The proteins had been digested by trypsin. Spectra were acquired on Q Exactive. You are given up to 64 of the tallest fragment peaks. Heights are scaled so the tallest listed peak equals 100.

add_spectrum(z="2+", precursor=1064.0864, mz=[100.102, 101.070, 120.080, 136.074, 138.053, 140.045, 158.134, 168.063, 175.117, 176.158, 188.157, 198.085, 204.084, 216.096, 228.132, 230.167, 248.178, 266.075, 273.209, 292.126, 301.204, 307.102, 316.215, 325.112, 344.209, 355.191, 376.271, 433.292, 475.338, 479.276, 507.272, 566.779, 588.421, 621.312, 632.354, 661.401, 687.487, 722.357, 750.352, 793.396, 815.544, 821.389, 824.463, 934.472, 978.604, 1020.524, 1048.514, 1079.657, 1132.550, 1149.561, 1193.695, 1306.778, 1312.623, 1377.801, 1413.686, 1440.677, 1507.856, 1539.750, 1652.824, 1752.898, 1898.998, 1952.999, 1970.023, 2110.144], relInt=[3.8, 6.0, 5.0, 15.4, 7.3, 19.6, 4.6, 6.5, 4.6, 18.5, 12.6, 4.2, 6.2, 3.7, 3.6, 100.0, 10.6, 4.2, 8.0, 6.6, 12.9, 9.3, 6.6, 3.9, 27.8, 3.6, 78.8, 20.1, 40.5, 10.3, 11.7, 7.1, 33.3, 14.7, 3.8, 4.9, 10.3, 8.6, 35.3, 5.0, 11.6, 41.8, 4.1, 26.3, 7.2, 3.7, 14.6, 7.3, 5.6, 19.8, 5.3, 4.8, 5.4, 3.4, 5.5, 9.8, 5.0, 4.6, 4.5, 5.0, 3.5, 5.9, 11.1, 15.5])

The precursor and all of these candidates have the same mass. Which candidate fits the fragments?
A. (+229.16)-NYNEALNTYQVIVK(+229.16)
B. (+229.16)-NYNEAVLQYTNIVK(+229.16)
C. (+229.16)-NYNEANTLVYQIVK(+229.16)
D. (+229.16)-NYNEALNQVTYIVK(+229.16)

A, sequence (+229.16)-NYNEALNTYQVIVK(+229.16).

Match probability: 99%
Fragment assignments:
- immonium Q, 101.070
- immonium Y, 136.074
- NT-H2O internal, 198.085
- NT internal, 216.096
- LN internal, 228.132
- tag ion, 230.167
- YQ internal, 292.126
- a1, 316.215
- b1, 344.209
- y1, 376.271
- y2, 475.338
- a2, 479.276
- b2, 507.272
- y3, 588.421
- b3, 621.312
- y4, 687.487
- a4, 722.357
- b4, 750.352
- a5, 793.396
- y5, 815.544
- b5, 821.389
- b6, 934.472
- y6, 978.604
- a7, 1020.524
- b7, 1048.514
- y7, 1079.657
- b8, 1149.561
- y8, 1193.695
- y9, 1306.778
- b9, 1312.623
- b10, 1440.677
- b11, 1539.750
- b12, 1652.824